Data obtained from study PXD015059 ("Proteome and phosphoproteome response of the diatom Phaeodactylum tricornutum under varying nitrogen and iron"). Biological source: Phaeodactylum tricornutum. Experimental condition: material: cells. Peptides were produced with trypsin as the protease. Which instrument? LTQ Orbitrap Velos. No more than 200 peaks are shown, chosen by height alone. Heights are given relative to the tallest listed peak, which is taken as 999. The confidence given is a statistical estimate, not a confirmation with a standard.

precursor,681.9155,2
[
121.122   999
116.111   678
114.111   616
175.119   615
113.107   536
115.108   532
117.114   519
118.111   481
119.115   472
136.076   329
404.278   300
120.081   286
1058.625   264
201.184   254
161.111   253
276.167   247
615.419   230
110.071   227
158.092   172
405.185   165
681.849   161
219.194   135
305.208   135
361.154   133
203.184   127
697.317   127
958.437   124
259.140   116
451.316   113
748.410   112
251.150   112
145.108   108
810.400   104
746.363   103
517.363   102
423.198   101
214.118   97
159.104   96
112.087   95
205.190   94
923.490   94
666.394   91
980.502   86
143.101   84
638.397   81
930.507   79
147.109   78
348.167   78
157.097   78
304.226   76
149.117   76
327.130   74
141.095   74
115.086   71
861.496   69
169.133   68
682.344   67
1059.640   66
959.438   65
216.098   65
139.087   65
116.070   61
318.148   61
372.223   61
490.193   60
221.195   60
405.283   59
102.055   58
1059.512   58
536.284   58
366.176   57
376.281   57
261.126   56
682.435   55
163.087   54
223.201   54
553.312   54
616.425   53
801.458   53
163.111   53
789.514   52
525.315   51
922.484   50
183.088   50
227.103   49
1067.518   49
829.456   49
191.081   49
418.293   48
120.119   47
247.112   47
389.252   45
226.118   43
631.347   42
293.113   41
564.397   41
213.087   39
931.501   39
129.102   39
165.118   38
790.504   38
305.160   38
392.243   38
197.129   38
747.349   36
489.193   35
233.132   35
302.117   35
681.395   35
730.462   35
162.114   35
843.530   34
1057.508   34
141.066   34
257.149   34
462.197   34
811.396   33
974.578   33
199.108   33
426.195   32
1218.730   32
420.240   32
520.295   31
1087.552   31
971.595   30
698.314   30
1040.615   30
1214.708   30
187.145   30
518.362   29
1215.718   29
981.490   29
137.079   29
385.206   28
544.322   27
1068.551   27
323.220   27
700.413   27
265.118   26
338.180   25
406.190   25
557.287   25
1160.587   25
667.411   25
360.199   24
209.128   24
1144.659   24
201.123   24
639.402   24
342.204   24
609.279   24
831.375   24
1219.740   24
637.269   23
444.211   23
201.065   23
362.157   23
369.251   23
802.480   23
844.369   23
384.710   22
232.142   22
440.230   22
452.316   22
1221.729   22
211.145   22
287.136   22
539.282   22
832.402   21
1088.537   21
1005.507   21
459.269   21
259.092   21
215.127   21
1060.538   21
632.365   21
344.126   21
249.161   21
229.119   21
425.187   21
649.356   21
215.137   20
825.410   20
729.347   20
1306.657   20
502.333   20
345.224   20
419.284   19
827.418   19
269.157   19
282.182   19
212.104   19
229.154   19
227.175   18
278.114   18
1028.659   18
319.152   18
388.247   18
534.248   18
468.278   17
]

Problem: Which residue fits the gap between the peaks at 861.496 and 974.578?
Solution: The residue mass of leucine or isoleucine (L/I) is 113.084, which matches the gap of 113.082.

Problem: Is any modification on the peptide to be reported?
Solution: Affirmative: an iTRAQ 8-plex tag on the N-terminus.

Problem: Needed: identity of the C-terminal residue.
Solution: R, that is, arginine.

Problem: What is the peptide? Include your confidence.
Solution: (itraq8)-SQLDLILTR, almost certain

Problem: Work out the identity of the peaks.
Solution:
- reporter ion, 121.122
- reporter ion, 116.111
- reporter ion, 114.111
- y1, 175.119
- reporter ion, 113.107
- reporter ion, 115.108
- reporter ion, 117.114
- reporter ion, 118.111
- reporter ion, 119.115
- y2, 276.167
- y5, 615.419
- y1-NH3, 158.092
- y2-NH3, 259.140
- b4, 748.410
- imm. R-NH3, 112.087
- b5, 861.496
- y3-NH3, 372.223
- y5 isotope, 616.425
- reporter ion, 120.119
- y3, 389.252
- b1, 392.243
- y7, 843.530
- b6, 974.578
- b2, 520.295
- y8, 971.595
- LDL internal, 342.204
- y4, 502.333